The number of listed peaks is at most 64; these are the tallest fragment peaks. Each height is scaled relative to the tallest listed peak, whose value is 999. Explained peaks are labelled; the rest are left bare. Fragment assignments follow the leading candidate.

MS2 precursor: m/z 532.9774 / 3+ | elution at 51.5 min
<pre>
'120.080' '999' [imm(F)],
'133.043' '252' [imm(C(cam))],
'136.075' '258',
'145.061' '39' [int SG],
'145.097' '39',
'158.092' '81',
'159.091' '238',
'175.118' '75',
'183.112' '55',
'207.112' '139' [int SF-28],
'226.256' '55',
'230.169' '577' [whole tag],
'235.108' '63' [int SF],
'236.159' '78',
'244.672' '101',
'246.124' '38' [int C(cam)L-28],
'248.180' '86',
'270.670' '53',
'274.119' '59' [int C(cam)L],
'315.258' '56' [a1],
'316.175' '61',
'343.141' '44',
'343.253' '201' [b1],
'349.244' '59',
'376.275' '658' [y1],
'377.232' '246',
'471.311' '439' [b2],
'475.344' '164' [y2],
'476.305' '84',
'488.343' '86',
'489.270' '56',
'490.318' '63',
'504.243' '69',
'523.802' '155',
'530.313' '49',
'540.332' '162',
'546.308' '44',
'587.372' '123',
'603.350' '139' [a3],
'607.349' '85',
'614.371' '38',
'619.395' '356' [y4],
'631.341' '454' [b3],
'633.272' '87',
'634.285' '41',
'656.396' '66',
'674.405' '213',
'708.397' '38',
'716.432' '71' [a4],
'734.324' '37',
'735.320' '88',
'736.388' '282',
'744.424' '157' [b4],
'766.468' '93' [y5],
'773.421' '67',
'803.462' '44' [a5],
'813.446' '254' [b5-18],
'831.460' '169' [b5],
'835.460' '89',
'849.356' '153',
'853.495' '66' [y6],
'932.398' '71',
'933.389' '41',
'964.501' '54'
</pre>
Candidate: (tmt)-LQC(cam)LSFSGVK(tmt) - 0.99
Theoretical neutral mass: 1595.9111 Da; Mass error: -0.5 ppm; Intensity explained: 59%; Cleavages seen: 8 of 9; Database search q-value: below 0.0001; From protein: Intraflagellar transport protein 122 homolog (IFT122, Q9HBG6); Residues: 454-463; Taxon: Homo sapiens; Precursor neutral mass: 1595.910 Da; Stretches of unproven order: S7-G8

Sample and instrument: Sample origin: Homo sapiens. Sample details: strain: SaOS-2; material: osteosarcoma cells; tmt mix: MST4 overexpression and empty vector control, three replicates each. Cleavage enzyme: trypsin. Instrument used: Orbitrap Fusion. Fragmentation used: HCD.